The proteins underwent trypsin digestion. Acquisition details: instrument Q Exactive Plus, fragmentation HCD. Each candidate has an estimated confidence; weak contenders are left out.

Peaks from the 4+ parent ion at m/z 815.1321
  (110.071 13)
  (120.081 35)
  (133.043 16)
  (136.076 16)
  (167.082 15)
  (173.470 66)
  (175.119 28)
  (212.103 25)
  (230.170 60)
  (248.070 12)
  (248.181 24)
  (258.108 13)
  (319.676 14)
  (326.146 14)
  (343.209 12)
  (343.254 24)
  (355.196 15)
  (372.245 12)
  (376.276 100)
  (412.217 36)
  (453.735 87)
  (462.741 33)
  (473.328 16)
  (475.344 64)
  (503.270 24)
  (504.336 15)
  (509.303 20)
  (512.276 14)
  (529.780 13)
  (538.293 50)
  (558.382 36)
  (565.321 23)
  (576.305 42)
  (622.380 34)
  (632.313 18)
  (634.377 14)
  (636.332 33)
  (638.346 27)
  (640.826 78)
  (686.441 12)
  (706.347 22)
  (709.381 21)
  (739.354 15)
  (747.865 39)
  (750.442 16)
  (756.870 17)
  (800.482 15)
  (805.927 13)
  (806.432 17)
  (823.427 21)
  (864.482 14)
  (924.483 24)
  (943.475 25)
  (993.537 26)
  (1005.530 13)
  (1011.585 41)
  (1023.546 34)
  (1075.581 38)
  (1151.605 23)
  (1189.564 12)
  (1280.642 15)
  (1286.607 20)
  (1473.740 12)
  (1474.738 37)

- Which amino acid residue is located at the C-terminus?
  Lysine, i.e. K.

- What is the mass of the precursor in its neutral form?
  Evaluating 4 × (m/z − 1.00728) gives 3256.499 Da.

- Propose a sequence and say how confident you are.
  #1 (tmt)-AAHEANTVQEMTM(ox)SC(cam)FEPNNQM(ox)VK(tmt) | 98%

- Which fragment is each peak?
    110.071 H immonium
  120.081 F immonium
  133.043 C(cam) immonium
  212.103 int(PN)
  230.170 whole tag
  248.070 int(SC(cam))
  258.108 int(QE)
  319.676 b4++
  326.146 int(PNN)
  355.196 b5++
  372.245 b2
  376.276 y1
  412.217 b6++
  453.735 b7-H2O++
  462.741 b7++
  475.344 y2
  503.270 b8-H2O++
  509.303 b3
  512.276 b8++
  529.780 y7-NH3++
  538.293 y7++
  558.382 y3-CH4SO
  576.305 b9++
  622.380 y3
  632.313 b10-NH3++
  638.346 b4
  640.826 b10++
  686.441 y4-CH4SO
  706.347 b11++
  709.381 b5
  747.865 b12-H2O++
  750.442 y4
  756.870 b12++
  800.482 y5-CH4SO
  823.427 b6
  864.482 y5
  924.483 b7
  1005.530 b8-H2O
  1011.585 y7-CH4SO
  1023.546 b8
  1075.581 y7
  1151.605 b9
  1280.642 b10

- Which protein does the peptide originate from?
  Tubulin alpha chain (CTHT_0015250, G0S1Y1, Chaetomium thermophilum), residues 281 to 304.